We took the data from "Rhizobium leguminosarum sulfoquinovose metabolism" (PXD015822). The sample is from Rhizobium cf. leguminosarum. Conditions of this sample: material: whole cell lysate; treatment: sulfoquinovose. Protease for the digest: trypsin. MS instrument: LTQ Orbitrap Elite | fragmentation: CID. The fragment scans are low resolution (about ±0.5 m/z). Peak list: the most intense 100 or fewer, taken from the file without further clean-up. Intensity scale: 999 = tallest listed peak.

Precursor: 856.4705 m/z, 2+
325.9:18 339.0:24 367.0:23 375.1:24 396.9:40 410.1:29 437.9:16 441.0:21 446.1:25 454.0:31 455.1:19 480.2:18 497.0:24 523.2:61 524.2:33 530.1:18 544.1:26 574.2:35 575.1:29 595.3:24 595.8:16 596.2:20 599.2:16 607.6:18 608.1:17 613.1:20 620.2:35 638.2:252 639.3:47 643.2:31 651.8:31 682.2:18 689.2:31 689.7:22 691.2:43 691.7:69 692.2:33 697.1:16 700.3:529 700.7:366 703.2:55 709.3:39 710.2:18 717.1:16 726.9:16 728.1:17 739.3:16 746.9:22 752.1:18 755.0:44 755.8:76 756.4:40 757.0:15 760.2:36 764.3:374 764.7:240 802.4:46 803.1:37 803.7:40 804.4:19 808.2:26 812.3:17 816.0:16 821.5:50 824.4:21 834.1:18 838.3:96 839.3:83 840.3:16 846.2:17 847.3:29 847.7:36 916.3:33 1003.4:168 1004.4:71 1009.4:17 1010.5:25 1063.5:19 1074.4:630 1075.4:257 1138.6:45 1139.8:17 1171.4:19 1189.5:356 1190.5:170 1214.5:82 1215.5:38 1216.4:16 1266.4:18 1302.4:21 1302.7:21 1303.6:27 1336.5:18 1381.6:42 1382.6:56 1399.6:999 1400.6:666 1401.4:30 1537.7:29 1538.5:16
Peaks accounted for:
  375.1 y3
  410.1 b4
  446.1 y4
  523.2 b5
  574.2 y5
  595.3 y11^2
  620.2 b6-H2O
  638.2 b6
  639.3 b6+i
  651.8 y12^2
  700.3 y13^2
  703.2 y6
  709.3 b7
  710.2 b7+i
  764.3 y14^2
  802.4 y7
  847.3 prec-H2O^2
  916.3 y8
  1003.4 y9
  1004.4 y9+i
  1074.4 y10
  1075.4 y10+i
  1138.6 b11
  1139.8 b11+i
  1189.5 y11
  1190.5 y11+i
  1381.6 y13-H2O
  1382.6 y13-NH3
  1399.6 y13
  1400.6 y13+i
  1537.7 b15
  1538.5 b15+i
Proposed sequence: ALKPLN[Deamidated]ASNVEQATVR
P(correct): 99%
Modified residues: deamidation on N6
Molecular formula: C73H126N22O25
Theoretical neutral mass: 1710.9264 Da
Bond coverage: 13 of 15
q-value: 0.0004
Order not fixed by the main ion series: A1-L2, T14-V15